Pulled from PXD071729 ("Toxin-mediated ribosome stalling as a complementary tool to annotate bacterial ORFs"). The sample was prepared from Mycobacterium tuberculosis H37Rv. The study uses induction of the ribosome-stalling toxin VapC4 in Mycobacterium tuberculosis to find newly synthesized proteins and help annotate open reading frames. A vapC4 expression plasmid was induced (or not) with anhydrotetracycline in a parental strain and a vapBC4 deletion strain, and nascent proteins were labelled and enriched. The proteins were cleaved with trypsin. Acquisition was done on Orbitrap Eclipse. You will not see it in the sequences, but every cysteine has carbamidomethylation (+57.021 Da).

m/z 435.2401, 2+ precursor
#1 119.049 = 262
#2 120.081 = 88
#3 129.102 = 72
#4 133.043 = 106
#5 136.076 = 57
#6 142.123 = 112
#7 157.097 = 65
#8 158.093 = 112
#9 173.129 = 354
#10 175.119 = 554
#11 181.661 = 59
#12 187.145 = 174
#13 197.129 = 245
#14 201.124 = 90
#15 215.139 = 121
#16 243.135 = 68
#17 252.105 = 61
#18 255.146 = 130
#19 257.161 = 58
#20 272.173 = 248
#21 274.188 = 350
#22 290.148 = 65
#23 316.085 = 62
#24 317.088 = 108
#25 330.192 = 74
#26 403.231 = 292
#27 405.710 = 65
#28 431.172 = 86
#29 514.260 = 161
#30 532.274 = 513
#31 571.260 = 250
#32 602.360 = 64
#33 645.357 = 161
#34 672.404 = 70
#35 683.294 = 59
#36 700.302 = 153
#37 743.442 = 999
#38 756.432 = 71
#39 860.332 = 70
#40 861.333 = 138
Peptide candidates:
#1 [-17.0265]-QLLEEVR: 0.99
Modifications: cyclisation to pyroglutamate on the N-terminus; Chemical formula: C38H64N10O13; Explained intensity: 36%; Bonds covered: 5 of 6; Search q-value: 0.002; Taxon: Mycobacterium tuberculosis
Annotated peaks:
158.09	y1-NH3+
175.12	y1+
197.13	a2+
257.16	y2-NH3+
274.19	y2+
403.23	y3+
514.26	y4-H2O+
532.27	y4+
645.36	y5+